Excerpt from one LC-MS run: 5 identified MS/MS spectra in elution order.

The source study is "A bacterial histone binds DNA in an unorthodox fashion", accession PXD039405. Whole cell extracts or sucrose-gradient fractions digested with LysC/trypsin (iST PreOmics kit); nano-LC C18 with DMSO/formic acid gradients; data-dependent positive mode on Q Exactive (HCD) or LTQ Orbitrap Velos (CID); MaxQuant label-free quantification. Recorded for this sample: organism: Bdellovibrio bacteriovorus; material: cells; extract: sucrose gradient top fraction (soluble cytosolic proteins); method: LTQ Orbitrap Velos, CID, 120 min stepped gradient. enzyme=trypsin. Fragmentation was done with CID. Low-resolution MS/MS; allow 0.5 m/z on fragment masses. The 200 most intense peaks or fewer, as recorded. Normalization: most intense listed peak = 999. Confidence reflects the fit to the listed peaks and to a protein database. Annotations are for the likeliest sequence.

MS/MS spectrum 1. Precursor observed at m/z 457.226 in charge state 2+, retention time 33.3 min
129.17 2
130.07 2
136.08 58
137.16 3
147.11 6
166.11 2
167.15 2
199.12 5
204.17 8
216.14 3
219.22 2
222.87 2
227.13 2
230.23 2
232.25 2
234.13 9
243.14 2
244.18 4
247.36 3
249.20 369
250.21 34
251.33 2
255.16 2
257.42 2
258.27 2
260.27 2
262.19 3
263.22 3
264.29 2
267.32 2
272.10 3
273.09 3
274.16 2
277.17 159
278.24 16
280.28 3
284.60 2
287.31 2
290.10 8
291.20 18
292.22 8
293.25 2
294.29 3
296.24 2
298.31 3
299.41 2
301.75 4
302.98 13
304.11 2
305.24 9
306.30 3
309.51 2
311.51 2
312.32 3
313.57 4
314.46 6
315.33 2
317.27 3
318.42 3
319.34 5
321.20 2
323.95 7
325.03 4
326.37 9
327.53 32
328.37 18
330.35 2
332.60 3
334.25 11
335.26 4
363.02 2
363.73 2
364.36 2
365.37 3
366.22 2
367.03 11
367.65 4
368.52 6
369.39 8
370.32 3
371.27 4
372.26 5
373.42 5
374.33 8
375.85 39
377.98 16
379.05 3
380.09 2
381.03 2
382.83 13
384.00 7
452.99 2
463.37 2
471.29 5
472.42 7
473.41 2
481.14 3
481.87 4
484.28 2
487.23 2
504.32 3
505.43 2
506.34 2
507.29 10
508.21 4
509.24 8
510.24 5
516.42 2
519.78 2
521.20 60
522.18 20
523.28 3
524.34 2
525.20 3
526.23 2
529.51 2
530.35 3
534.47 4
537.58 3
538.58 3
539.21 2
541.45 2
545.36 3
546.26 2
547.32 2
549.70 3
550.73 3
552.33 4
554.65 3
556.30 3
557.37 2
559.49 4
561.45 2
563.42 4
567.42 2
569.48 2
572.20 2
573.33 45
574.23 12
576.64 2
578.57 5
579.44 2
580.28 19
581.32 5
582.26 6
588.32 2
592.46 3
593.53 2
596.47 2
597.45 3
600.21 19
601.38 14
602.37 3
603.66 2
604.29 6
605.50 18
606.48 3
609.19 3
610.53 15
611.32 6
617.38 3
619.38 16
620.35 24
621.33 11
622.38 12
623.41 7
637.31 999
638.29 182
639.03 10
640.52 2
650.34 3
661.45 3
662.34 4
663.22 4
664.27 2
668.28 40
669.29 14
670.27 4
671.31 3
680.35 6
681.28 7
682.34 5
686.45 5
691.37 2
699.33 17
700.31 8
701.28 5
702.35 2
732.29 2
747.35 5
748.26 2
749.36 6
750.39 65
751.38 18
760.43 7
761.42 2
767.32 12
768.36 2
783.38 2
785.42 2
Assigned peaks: 637.31 y6, 375.85 y7^2 +L, 277.17 b2 +YL, 620.35 y6-17, 249.20 a2, 621.33 y6-17 isotope, 638.29 y6 isotope
Sequence: YLGQM[Oxidation]ASK, probability 95%
Formula: C39H64N10O13S | Monoisotopic mass: 912.4375 Da | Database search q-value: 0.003 | Source protein: Short/branched chain specific acyl-CoA dehydrogenase, mitochondrial (Bd1973, Q6MLN4)

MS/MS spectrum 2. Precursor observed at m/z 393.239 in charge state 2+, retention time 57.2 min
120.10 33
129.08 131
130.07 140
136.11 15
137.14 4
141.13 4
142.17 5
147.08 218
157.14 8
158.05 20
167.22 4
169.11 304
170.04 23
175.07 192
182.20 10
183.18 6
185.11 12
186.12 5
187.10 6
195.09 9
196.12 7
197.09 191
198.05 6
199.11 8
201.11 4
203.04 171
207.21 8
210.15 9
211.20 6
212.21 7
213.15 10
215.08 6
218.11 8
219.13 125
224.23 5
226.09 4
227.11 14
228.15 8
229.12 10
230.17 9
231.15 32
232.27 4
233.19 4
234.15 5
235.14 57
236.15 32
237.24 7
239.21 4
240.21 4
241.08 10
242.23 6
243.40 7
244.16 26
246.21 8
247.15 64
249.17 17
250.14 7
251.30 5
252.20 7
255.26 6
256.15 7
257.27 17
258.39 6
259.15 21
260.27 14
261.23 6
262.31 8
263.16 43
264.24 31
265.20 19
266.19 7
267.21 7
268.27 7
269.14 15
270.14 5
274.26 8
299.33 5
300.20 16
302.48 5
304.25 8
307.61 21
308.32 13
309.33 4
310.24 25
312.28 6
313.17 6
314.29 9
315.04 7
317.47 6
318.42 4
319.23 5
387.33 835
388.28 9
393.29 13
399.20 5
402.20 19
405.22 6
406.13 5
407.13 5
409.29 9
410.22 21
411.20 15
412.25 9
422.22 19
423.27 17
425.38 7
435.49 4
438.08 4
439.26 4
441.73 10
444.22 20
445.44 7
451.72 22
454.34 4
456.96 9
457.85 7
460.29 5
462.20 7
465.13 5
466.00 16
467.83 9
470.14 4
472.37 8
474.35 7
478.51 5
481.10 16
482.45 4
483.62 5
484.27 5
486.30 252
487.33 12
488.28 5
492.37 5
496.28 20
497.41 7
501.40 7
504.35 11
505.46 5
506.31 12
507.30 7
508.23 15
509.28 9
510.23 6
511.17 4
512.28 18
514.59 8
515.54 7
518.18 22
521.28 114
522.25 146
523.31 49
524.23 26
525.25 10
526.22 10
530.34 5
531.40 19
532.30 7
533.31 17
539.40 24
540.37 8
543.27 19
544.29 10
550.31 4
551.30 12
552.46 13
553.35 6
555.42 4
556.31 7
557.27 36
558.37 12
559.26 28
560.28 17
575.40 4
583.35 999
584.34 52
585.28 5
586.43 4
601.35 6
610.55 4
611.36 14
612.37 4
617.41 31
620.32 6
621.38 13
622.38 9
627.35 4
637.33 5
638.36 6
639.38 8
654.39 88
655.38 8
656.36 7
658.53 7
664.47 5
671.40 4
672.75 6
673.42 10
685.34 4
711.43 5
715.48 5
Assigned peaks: 387.33 y3 +IVR, 486.30 y4 +V, 583.35 y5 +P, 654.39 y6 +A, 203.04 b2 +MA, 158.05 y1-17, 175.07 y1 or a2, 388.28 y3 isotope, 487.33 y4 isotope, 584.34 y5 isotope, 655.38 y6 isotope
Sequence: MAPVIVR, probability 99%
Formula: C35H64N10O8S | Monoisotopic mass: 784.4629 Da | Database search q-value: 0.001 | Source protein: NADH-quinone oxidoreductase subunit B (nuoB, Q6MIR4)

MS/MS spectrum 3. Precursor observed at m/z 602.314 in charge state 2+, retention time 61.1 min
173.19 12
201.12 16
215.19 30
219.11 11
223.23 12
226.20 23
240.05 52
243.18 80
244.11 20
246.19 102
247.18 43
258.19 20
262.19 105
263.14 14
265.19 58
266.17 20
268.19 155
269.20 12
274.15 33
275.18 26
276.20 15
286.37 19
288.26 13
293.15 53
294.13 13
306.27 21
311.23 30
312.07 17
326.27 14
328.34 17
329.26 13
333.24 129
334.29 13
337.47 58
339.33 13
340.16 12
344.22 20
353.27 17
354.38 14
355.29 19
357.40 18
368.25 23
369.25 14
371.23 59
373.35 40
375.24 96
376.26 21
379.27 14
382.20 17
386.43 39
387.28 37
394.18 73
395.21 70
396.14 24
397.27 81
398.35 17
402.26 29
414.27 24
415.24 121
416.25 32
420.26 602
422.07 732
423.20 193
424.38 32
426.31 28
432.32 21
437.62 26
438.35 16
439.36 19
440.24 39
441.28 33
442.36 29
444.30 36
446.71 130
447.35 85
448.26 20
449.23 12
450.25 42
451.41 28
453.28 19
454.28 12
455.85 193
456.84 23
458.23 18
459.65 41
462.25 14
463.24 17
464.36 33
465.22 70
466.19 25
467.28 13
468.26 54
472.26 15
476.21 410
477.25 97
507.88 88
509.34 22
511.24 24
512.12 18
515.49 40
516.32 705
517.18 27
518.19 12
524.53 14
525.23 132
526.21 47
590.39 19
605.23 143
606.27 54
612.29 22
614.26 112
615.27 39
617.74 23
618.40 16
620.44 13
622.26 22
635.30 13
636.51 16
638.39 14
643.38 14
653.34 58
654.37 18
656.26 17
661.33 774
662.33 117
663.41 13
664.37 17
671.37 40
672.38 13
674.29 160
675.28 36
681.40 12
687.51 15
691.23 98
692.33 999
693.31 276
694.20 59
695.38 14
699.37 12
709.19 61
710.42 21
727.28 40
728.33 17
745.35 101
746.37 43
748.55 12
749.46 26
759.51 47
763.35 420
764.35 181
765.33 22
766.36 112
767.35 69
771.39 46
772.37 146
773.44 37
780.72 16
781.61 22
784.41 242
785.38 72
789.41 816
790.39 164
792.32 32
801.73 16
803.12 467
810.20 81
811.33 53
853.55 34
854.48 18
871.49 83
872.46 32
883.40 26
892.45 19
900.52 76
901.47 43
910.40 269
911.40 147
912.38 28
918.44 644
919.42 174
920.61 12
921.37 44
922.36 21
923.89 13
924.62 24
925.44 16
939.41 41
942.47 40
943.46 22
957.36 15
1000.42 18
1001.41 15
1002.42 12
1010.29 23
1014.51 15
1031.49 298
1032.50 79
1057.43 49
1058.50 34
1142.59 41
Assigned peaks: 262.19 y2 +DK, 333.24 y3 +A, 420.26 y4 +S, 661.33 y7 +AGL, 789.41 y8 +Q, 918.44 y9 +E, 1031.49 y10 +L, 516.32 y10^2, 415.24 b4, 614.26 b6 +QA, 671.37 b7 +G, 784.41 b8 +L, 871.49 b9 +S, 942.47 b10 +A, 1057.43 b11 +D, 771.39 y8-18, 772.37 y8-17, 900.52 y9-18, 268.19 b3-18, 397.27 b4-18, 525.23 b5-18, 653.34 b7-18, 766.36 b8-18, 398.35 b4-18 isotope, 416.25 b4 isotope, 615.27 b6 isotope, 654.37 b7-18 isotope, 662.33 y7 isotope, 672.38 b7 isotope, 773.44 y8-17 isotope, 785.38 b8 isotope, 790.39 y8 isotope, 872.46 b9 isotope, 919.42 y9 isotope, 943.46 b10 isotope, 1032.50 y10 isotope, 1058.50 b11 isotope
Sequence: ATLEQAGLSADK, probability 99%
Formula: C50H86N14O20 | Monoisotopic mass: 1202.6143 Da | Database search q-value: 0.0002 | Source protein: Beta-ketoadipyl CoA thiolase (B9G79_16285, A0A1Z3NC13)

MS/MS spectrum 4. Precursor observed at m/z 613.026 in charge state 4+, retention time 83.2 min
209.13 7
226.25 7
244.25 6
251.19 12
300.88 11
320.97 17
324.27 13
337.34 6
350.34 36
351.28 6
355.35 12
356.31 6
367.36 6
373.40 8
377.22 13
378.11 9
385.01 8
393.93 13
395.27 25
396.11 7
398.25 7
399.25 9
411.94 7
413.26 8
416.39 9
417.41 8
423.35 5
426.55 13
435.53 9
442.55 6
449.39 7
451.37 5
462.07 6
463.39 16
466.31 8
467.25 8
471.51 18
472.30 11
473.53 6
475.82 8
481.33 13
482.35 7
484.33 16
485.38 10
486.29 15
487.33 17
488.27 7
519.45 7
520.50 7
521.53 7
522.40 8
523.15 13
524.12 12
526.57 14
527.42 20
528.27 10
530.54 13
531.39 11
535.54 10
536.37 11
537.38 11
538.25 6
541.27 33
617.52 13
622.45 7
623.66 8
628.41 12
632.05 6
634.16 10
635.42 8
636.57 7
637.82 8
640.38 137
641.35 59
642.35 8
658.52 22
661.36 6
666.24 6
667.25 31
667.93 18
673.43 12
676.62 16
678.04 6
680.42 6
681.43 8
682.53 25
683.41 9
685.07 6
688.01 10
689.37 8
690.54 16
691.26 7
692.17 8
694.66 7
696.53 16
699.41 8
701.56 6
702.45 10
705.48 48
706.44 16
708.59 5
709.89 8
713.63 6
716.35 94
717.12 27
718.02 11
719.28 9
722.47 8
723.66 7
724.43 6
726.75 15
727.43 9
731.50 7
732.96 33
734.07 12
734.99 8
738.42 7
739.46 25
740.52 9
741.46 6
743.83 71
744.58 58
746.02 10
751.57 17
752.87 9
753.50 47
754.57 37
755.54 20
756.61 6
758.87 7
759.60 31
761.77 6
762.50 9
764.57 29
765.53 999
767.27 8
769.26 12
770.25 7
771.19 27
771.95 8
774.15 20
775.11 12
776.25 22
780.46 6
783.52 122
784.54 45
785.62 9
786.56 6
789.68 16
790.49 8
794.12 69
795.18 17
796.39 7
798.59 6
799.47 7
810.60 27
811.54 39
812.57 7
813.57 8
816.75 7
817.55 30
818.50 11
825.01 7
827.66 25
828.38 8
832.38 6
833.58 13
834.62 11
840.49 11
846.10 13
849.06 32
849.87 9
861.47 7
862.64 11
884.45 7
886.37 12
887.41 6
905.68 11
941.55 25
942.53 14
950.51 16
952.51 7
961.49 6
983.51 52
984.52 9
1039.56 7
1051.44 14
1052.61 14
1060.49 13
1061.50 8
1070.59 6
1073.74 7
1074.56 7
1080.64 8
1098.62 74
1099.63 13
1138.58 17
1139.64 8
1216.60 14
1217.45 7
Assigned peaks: 541.27 y5, 640.38 y6 +V, 753.50 y7 +I, 941.55 y9 +GM, 817.55 y15^2, 716.35 y19^3, 783.52 b14^2, 849.06 b15^2 +M, 983.51 b18^2 +IVG, 641.35 y6 isotope, 942.53 y9 isotope
Sequence: GVM[Oxidation]M[Oxidation]VEHGDEVYEGMIVGEHAK, probability 99%
Formula: C103H161N27O36S3 | Monoisotopic mass: 2448.0760 Da | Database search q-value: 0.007 | Source protein: Large ribosomal subunit assembly factor BipA (typA, Q6MRF0)

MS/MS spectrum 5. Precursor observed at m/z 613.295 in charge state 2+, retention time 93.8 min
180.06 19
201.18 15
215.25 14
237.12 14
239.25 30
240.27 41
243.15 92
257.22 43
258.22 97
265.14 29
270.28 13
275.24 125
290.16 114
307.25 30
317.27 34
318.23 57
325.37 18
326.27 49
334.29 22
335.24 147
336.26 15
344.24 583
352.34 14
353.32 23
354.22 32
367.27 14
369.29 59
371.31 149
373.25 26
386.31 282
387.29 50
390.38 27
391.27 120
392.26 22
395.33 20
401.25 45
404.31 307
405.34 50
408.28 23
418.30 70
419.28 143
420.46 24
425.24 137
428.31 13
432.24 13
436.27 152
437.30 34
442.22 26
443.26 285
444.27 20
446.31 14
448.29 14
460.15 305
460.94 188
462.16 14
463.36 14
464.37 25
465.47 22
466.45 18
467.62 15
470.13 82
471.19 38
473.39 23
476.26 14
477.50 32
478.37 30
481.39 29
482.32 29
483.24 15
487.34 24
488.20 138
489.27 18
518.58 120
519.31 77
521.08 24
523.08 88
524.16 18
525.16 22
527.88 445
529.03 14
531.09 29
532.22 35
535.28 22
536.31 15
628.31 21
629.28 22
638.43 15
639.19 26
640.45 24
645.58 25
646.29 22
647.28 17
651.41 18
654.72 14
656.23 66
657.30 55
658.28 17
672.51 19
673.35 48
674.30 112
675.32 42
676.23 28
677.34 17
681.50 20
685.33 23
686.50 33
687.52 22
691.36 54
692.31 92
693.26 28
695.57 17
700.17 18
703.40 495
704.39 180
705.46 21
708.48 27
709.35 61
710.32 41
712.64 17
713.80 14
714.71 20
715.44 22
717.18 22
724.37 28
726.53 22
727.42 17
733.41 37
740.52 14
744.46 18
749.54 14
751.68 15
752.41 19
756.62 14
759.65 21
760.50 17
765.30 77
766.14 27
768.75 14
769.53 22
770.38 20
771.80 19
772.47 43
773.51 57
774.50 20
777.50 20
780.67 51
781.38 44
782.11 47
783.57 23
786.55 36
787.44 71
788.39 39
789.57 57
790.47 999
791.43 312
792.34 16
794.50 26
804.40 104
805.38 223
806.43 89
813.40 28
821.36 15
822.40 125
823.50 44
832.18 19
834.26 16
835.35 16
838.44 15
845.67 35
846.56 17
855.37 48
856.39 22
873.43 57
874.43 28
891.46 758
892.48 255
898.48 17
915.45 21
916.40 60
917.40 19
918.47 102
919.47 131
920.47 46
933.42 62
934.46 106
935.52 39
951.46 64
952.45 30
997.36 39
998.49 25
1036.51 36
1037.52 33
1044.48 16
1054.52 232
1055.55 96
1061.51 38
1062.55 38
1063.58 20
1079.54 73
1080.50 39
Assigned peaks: 275.24 y2 +QK, 404.31 y3 +E, 703.40 y5 +WL, 790.47 y6 +S, 891.46 y7 +T, 1054.52 y8 +Y, 527.88 y8^2, 335.24 b3 +GNY, 436.27 b4 +T, 709.35 b6 +SW, 822.40 b7 +L, 951.46 b8 +E, 1079.54 b9 +Q, 257.22 y2-18, 258.22 y2-17, 386.31 y3-18, 772.47 y6-18, 317.27 b3-18, 318.23 b3-17, 418.30 b4-18, 419.28 b4-17, 691.36 b6-18, 692.31 b6-17, 804.40 b7-18, 805.38 b7-17, 934.46 b8-17, 1061.51 b9-18, 1062.55 b9-17, 307.25 a3, 408.28 a4, 405.34 y3 isotope, 420.46 b4-17 isotope, 437.30 b4 isotope, 693.26 b6-17 isotope, 704.39 y5 isotope, 791.43 y6 isotope, 806.43 b7-17 isotope, 823.50 b7 isotope, 892.48 y7 isotope, 935.52 b8-17 isotope, 952.45 b8 isotope, 1055.55 y8 isotope, 1063.58 b9-17 isotope, 1080.50 b9 isotope
Sequence: GNYTSWLEQK, probability 99%
Formula: C55H80N14O18 | Monoisotopic mass: 1224.5775 Da | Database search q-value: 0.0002 | Source protein: Energy-dependent translational throttle protein EttA (ettA, A0A1Z3NA05)